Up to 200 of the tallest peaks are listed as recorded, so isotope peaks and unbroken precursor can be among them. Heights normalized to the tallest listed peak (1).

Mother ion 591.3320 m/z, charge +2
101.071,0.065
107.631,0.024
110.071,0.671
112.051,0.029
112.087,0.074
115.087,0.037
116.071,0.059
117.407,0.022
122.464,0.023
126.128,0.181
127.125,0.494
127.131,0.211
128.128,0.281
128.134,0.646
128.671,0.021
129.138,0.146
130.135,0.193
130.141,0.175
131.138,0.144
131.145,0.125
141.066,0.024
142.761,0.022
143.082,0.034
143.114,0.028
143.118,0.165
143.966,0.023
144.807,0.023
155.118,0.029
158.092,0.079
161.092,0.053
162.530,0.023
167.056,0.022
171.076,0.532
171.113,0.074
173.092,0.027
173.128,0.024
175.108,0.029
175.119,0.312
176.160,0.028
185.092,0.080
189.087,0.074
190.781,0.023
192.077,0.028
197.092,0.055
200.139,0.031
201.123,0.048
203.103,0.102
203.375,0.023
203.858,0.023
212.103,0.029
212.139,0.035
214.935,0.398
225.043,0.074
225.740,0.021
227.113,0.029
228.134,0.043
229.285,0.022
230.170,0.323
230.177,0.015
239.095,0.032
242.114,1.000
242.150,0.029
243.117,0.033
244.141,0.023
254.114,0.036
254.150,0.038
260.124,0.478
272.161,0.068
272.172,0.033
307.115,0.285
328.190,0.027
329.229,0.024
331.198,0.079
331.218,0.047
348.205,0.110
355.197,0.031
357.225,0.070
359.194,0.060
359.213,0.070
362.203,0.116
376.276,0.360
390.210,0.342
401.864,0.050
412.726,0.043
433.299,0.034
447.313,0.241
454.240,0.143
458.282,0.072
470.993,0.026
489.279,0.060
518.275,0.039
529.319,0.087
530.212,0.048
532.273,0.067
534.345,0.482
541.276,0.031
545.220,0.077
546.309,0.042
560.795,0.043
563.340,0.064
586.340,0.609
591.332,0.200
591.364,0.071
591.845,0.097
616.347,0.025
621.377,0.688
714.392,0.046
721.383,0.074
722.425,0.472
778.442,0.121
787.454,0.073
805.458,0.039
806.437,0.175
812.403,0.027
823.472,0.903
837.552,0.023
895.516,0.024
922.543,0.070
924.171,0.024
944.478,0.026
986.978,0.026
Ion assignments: 376.276 = y(1) +K[+229.1629]; 447.313 = y(2) +A; 534.345 = y(3) +S; 621.377 = y(4) +S; 722.425 = y(5) +T; 823.472 = y(6) +T; 922.543 = y(7) +V; 189.087 = b(2) +ST; 260.124 = b(3) +A; 359.194 = b(4) +V; 805.458 = y(6)-H2O; 171.076 = b(2)-H2O; 242.114 = b(3)-H2O; 161.092 = a(2); 331.198 = a(4); 591.332 = prec^2; 143.118 = internal-AV-CO; 171.113 = internal-AV; 173.092 = internal-TA; 173.128 = internal-VT-CO; 175.108 = internal-TT-CO; 185.092 = internal-TT-H2O; 201.123 = internal-VT; 203.103 = internal-TT; 254.150 = internal-TAV-H2O; 272.161 = internal-TAV; 230.170 = tag ion; 126.128 = reporter ion; 127.125 = reporter ion; 127.131 = reporter ion; 128.128 = reporter ion; 128.134 = reporter ion; 129.138 = reporter ion; 130.135 = reporter ion; 130.141 = reporter ion; 131.138 = reporter ion; 131.145 = reporter ion; 243.117 = b(3)-H2O iso1
Plausible peptides:
1) STAVTTSSAK[+229.1629], 0.99
Modified residues: a TMT 6/10/11-plex tag on K10
Formula: C46[13C]4H89N12[15N]O19
Mass error: -0.7 ppm
Cleavages seen: 8 of 9
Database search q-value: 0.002
Protein: RNA-binding protein Raly (RALY, Q9UKM9)
Measured neutral mass: 1180.649 Da
Order not shown by the fragments: S1-T2

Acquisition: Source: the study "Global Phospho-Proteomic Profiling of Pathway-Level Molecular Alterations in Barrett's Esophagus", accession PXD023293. Species of origin: Homo sapiens. Conditions of this sample: material: esophageal biopsy; multiplexed: Barrett's esophagus, paired adjacent normal and non-Barrett's control biopsies. Proteins were subjected to digestion with trypsin. MS used: Q Exactive HF-X. Fragment m/z values are singly charged equivalents where a charge could be assigned, and as recorded otherwise.